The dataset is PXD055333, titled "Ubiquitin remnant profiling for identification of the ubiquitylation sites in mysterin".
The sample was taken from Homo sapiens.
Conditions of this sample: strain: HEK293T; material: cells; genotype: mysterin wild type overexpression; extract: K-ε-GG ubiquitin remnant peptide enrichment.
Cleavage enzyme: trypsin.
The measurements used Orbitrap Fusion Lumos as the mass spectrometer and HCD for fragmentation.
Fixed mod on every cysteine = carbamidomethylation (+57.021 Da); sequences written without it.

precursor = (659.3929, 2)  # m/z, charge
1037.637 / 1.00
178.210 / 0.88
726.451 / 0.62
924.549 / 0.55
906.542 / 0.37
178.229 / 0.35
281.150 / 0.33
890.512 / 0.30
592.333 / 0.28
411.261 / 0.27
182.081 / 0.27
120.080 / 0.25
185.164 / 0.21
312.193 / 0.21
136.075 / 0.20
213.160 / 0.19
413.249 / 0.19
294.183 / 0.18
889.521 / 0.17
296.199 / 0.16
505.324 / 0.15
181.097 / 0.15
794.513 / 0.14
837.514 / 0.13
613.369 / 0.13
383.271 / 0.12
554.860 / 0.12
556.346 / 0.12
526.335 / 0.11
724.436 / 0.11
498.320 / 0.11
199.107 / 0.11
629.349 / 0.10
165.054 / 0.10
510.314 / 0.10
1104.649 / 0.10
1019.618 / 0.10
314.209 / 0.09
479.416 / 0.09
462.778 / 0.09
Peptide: LSLK(+114.04)GIPTLVY
Conf.: 99%
Lower-ranked matches: n/a
Modified residues: a diglycine remnant of ubiquitin on K4 | Theoretical neutral mass: 1316.7704 Da | Precursor error: +0.7 ppm | Matched intensity: 65% | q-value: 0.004 | Taxon: Homo sapiens | Neutral mass: 1316.771 Da | Residues whose order the peaks leave open: L1-L3, P7-T8
Peak annotations:
  136.075 Y immonium
  181.097 internal-PT-H2O
  182.081 y1
  185.164 internal-LV-CO
  199.107 internal-PT
  213.160 internal-LV
  281.150 y2
  294.183 internal-IPT-H2O
  296.199 b3-H2O
  312.193 internal-IPT
  314.209 b3
  411.261 internal-PTLV
  413.249 internal-LK(+114.04)G
  462.778 b8^2
  510.314 b9-H2O^2
  526.335 internal-LK(+114.04)GI
  556.346 b4
  592.333 y5
  613.369 b5
  726.451 b6
  906.542 b8-H2O
  924.549 b8
  1019.618 b9-H2O
  1037.637 b9